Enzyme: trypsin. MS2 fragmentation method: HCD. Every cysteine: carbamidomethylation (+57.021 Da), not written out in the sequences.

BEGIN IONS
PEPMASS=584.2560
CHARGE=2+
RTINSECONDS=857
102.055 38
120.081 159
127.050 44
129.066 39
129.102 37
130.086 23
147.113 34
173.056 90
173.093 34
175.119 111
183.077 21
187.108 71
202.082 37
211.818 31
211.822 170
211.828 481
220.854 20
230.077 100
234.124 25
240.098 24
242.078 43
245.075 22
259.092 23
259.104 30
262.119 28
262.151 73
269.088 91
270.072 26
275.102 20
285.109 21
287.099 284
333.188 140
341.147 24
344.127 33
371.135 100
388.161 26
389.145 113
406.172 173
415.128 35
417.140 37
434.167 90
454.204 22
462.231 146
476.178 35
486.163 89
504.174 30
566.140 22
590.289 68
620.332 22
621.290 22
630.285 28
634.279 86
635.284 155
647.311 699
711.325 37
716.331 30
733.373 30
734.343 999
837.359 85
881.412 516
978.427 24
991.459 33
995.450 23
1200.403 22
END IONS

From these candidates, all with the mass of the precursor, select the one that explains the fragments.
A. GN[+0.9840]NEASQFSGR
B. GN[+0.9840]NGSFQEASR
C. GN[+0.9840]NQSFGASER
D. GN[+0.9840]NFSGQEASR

Answer: D (GN[+0.9840]NFSGQEASR). Matching the b and y ions to the spectrum gives 5 for A, 9 for B, 6 for C and 12 for D.

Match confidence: 99%
Labelled peaks:
734.343 → y7
647.311 → y6
881.412 → y8
287.099 → b3
406.172 → a4
120.081 → immonium F
462.231 → y4
333.188 → y3
175.119 → y1
230.077 → internal N[+0.9840]N
269.088 → b3-H2O
173.056 → b2
434.167 → b4
262.151 → y2
590.289 → y5
102.055 → immonium E
417.140 → b4-NH3
202.082 → internal N[+0.9840]N-CO
259.104 → a3
716.331 → y7-H2O
504.174 → b5-NH3
630.285 → y6-NH3
262.119 → internal NF
270.072 → b3-NH3
234.124 → internal NF-CO
978.427 → y9-NH3
995.450 → y9